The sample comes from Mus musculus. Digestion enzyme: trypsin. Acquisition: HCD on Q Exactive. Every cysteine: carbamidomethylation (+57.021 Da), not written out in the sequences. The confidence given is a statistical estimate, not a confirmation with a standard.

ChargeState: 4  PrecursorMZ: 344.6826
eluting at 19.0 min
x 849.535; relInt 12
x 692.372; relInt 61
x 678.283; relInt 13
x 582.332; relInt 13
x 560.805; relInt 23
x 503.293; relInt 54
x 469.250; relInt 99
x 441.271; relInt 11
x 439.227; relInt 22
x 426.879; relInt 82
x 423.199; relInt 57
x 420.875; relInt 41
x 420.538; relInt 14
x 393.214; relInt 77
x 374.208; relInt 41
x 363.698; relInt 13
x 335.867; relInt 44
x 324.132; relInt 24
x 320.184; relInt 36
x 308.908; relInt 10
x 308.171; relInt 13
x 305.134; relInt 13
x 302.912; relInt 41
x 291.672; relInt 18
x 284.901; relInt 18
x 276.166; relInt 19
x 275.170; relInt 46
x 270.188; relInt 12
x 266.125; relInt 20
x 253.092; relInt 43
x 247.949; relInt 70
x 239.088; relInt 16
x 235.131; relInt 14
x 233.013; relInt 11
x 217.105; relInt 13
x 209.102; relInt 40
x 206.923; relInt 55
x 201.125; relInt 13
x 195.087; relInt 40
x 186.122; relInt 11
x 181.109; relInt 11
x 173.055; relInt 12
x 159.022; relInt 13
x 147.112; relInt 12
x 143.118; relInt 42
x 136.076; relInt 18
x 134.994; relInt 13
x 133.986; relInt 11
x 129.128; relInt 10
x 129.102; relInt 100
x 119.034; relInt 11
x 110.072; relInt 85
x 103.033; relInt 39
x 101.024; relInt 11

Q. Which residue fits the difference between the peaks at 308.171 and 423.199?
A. The separation is 115.028, consistent with aspartate (D) at residue mass 115.027.

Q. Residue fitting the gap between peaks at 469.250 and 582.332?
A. Observed 113.082, residue mass 113.084, matched to leucine or isoleucine (L/I).

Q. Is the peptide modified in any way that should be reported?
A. No.

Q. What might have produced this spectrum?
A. VAHDINSGIGHAGK
Match confidence: very high

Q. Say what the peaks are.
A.
110.072,imm H
129.102,y1-H2O
143.118,a2
147.112,y1
186.122,y2-H2O
235.131,y5++
266.125,GHA internal
275.170,y3
291.672,y6++
308.171,b3
320.184,y7++
324.132,AHD internal
363.698,y8++
423.199,b4
469.250,y5
582.332,y6

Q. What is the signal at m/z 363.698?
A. Ion y8++ is the peak at m/z 363.698: the last 8 residues (SGIGHAGK), charge 2+.

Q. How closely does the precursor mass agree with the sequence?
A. Error +0.6 ppm vs. calculated m/z 344.6824.